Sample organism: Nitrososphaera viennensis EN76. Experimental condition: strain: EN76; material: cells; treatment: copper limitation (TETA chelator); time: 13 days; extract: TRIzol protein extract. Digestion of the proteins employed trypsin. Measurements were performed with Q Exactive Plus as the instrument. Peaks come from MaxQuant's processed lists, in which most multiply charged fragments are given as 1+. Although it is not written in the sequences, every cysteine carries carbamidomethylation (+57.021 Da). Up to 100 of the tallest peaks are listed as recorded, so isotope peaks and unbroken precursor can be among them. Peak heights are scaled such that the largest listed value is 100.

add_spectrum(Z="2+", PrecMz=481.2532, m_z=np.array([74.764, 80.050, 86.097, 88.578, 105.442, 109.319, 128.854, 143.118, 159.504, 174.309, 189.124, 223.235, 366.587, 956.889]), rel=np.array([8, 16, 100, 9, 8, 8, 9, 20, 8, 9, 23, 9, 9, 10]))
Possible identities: {"QASFPELGI": 0.60}
Peak identities:
- 189.12: y2
- 86.10: immonium L/I